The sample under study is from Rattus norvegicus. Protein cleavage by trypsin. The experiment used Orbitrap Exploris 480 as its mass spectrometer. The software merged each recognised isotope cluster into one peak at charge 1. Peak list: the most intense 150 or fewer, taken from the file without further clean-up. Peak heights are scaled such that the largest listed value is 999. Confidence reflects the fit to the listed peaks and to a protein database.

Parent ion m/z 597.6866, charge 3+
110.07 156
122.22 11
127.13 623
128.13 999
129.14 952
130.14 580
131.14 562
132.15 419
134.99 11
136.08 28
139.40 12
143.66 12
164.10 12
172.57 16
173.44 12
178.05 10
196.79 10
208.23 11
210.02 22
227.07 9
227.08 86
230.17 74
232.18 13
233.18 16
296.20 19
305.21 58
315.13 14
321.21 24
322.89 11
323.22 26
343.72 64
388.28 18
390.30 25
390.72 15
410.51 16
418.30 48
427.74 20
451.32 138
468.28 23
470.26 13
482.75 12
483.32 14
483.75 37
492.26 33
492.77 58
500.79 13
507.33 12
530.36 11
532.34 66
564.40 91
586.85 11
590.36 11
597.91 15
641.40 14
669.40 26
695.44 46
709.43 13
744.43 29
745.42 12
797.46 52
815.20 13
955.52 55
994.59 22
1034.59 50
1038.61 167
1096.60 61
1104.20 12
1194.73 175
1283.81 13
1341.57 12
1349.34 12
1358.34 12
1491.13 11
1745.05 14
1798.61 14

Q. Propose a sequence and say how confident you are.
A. (tmtpro)-LNHQGELMLK(tmtpro), 99%

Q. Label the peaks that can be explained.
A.
mz,ion
110.07,imm. H
127.13,tag reporter
128.13,tag reporter
129.14,tag reporter
130.14,tag reporter
131.14,tag reporter
132.15,tag reporter
305.21,whole tag
315.13,internal QGE
390.30,a1
390.72,b4-NH3^2
418.30,b1
427.74,b5^2
451.32,y1
483.75,b6-NH3^2
492.26,b6^2
532.34,b2
564.40,y2
641.40,a3
669.40,b3
695.44,y3
797.46,b4
994.59,y6
1096.60,b7

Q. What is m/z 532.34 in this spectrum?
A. The peak at m/z 532.34 is b2: the first 2 residues (LN), charge 1+.

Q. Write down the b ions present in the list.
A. b1, b2, b3, b4, b5, b6 and b7.

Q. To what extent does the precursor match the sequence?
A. +0.6 ppm, based on a calculated m/z of 597.6863.

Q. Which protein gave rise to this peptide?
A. Microtubule-actin cross-linking factor 1 (Macf1, D3ZHV2), residues 4215 to 4224.